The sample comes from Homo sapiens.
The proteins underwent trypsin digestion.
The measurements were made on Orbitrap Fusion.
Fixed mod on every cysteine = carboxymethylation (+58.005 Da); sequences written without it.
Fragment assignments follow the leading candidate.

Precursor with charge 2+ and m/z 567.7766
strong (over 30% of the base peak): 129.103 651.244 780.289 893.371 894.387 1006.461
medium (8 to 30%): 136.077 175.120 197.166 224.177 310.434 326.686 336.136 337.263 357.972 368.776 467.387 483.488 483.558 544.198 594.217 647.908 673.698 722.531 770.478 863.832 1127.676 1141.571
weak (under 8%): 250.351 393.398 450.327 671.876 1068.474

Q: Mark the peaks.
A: 175.120 -> y1 | 336.136 -> y2 | 594.217 -> y4 | 651.244 -> y5 | 780.289 -> y6 | 893.371 -> y7 | 1006.461 -> y8 | 224.177 -> b2-H2O | 337.263 -> b3-H2O | 326.686 -> b6-H2O++

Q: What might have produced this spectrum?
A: KLLEGEECR
P(correct): 99%
Alternatives: nothing close

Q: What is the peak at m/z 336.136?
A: What appears at m/z 336.136 is y2, namely the last 2 residues (CR), charge 1+.